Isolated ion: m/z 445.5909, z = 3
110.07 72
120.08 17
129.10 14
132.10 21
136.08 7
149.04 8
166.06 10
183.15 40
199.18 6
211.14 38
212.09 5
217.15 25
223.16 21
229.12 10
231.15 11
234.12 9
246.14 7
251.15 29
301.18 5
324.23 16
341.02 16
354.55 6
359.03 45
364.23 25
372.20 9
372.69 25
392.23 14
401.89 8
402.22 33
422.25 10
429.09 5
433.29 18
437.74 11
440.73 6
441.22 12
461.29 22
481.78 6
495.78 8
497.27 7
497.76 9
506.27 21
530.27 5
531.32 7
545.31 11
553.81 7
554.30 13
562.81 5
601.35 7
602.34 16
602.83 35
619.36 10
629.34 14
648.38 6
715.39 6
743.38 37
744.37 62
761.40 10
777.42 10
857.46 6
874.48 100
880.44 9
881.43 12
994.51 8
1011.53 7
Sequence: PLLHPERFVNL
Confidence: 99%
Alternatives: -
Modified residues: none; Chemical formula: C63H99N17O15; Monoisotopic mass: 1333.7507 Da; Precursor mass error: +0.2 ppm; Bonds covered: 10 of 10; Protein: 26S proteasome regulatory subunit 7 (PSMC2, P35998); Location: 194-204; Organism: Homo sapiens; Measured neutral mass: 1333.751 Da
Assigned peaks: 110.07: imm. H, 120.08: imm. F, 132.10: y1, 183.15: a2, 211.14: b2, 223.16: int LH-CO, 229.12: y2-NH3, 231.15: b4(2+), 246.14: y2, 251.15: int LH, 324.23: b3, 364.23: int LLH, 422.25: b7(2+), 433.29: a4, 437.74: y7(2+), 461.29: b4, 495.78: b8(2+), 497.27: y8-H2O(2+), 497.76: y8-NH3(2+), 506.27: y8(2+), 530.27: int PERF, 545.31: b9(2+), 553.81: y9-H2O(2+), 554.30: y9-NH3(2+), 562.81: y9(2+), 602.34: b10(2+), 619.36: y10(2+), 629.34: int PERFV, 648.38: y5, 743.38: int PERFVN, 777.42: y6, 857.46: y7-NH3, 874.48: y7, 994.51: y8-NH3, 1011.53: y8

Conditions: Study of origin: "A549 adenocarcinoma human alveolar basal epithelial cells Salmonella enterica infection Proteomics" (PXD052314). Organisms in this study: Escherichia coli and Homo sapiens. Recorded for this sample: strain: A549; material: cells. The peptides under study were measured in the absence of a protease digestion step. The mass spectrometer used was Orbitrap Exploris 480, with HCD as the fragmentation method.